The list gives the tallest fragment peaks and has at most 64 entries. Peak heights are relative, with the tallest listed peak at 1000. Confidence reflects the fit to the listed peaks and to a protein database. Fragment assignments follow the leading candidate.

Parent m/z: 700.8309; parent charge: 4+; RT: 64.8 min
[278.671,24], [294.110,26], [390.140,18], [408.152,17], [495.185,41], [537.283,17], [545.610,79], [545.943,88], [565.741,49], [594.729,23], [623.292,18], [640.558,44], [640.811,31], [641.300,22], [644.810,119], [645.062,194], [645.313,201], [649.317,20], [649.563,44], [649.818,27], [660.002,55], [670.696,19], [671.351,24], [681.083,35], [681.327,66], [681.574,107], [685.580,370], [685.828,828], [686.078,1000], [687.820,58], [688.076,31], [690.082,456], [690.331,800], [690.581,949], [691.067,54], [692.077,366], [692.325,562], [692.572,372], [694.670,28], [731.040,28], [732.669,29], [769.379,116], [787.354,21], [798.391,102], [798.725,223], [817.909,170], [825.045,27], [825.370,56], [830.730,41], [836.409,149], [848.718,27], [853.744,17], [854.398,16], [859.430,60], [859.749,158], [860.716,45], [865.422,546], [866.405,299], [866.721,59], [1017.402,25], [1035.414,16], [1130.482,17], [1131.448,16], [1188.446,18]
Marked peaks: 769.379 y13^2+; 817.909 y14^2+; 545.610 y14^3+; 660.002 y17^3+; 731.040 y19^3+; 798.391 y21^3+; 836.409 y22^3+; 865.422 y23^3+; 649.317 y23^4+; 294.110 b2; 408.152 b3; 495.185 b4; 390.140 b3-18; 1035.414 b9-18; 545.943 y14^3+ iso1; 649.563 y23^4+ iso1; 649.818 y23^4+ iso2; 798.725 y21^3+ iso1
Possible peptides:
1) (carb)-YSNSDNVETIPNSGHMEEPRKPQK 0.35

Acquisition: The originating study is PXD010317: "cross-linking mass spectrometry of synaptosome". The sample was taken from Mus musculus. Sample details: run type: fraction series; strain: C57BL/6; material: cerebellum; extract: synaptosome fraction; treatment: DSSO cross-linking; fraction: SCX fraction 19. Enzymatic digestion was performed using trypsin. Acquired on LTQ Orbitrap Elite with CID.